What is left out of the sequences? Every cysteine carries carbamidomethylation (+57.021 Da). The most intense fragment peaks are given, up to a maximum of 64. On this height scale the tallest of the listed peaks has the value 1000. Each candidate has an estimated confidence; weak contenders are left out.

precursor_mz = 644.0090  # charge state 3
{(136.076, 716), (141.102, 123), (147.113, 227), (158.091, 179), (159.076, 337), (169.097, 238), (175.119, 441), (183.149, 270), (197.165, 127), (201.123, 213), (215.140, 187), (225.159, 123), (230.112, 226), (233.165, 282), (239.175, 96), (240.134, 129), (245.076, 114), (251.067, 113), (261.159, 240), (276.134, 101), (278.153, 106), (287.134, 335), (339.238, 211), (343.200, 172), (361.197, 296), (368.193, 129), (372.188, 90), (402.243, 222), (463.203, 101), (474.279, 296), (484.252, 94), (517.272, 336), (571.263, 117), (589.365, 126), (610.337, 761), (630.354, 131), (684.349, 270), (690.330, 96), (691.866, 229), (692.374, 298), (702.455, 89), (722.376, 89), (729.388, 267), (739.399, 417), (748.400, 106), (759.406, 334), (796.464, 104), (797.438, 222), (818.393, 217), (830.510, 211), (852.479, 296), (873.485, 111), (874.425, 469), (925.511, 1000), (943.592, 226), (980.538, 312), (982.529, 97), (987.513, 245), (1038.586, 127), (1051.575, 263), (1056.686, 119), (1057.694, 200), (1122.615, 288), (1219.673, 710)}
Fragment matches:
136.076,immonium Y
158.091,y1-NH3+
159.076,b2+
175.119,y1+
240.134,int(PAA)
287.134,b3+
361.197,y2+
368.193,int(PAAQ)
474.279,y3+
610.337,y10++
691.866,y11++
692.374,y11++ 13C
722.376,y5-NH3+
739.399,y5+
748.400,y12++
852.479,y6+
980.538,y7+
1051.575,y8+
1122.615,y9+
1219.673,y10+
Match: SAQFLYPAAQLQHLWR via the M+1 peak (prob. 0.90)
Modified residues: none
Calculated mass: 1928.0057 Da
Backbone bonds with an ion: 13 of 15
Source protein: Alpha-mannosidase 2C1 (MAN2C1, Q9NTJ4)
Species: Homo sapiens
Neutral mass: 1929.005 Da (M+1 peak)

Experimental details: The sample was taken from Homo sapiens. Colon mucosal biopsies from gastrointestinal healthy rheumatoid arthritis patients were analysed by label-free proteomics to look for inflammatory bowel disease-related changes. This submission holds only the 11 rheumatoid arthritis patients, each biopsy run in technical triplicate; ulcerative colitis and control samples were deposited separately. Sample details: material: colon mucosa biopsy; clinical group: rheumatoid arthritis, gastrointestinal healthy; method: label-free LC-MS/MS, Q Exactive Plus, positive DDA. The protein sample was treated with trypsin for digestion. Precursor fragmentation: HCD.